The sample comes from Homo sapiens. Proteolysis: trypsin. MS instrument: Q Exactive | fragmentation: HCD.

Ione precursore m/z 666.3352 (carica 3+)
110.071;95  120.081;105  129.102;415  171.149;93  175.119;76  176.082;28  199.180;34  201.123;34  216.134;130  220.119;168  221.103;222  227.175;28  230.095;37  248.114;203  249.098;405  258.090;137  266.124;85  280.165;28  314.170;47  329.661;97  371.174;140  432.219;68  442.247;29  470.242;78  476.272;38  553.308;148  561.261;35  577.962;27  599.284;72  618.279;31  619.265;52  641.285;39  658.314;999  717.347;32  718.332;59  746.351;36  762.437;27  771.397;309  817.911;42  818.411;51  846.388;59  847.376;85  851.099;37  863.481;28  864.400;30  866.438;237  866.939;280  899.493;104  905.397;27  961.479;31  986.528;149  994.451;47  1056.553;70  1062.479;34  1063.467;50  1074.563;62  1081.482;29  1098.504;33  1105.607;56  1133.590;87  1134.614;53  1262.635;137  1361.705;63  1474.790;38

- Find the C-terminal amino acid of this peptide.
  R, arginine.

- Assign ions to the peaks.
  m/z 175.119: y1 +R
m/z 432.219: y3 +QE
m/z 561.261: y4 +E
m/z 658.314: y5 +P
m/z 329.661: y5++
m/z 771.397: y6 +L
m/z 899.493: y7 +K
m/z 986.528: y8 +S
m/z 1133.590: y9 +F
m/z 1262.635: y10 +E
m/z 1361.705: y11 +V
m/z 1474.790: y12 +L
m/z 817.911: y13++ +C[+57.0215]
m/z 866.438: y14++ +P
m/z 577.962: y14+++
m/z 266.124: b2 +QH
m/z 864.400: b7
m/z 1098.504: b9 +FS
m/z 641.285: y5-NH3
m/z 248.114: b2-H2O
m/z 249.098: b2-NH3
m/z 618.279: b5-H2O
m/z 619.265: b5-NH3
m/z 717.347: b6-H2O
m/z 718.332: b6-NH3
m/z 846.388: b7-H2O
m/z 847.376: b7-NH3
m/z 994.451: b8-NH3
m/z 1081.482: b9-NH3
m/z 216.134: int. SK
m/z 230.095: int. PC[+57.0215]-CO
m/z 258.090: int. PC[+57.0215]
m/z 371.174: int. PC[+57.0215]L
m/z 470.242: int. PC[+57.0215]LV
m/z 599.284: int. PC[+57.0215]LVE
m/z 746.351: int. PC[+57.0215]LVEF
m/z 110.071: imm(H)
m/z 120.081: imm(F)
m/z 818.411: y13++ isotope
m/z 866.939: y14++ isotope

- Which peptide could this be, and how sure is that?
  {"QHPC[+57.0215]LVEFSKLPEQER": 0.99}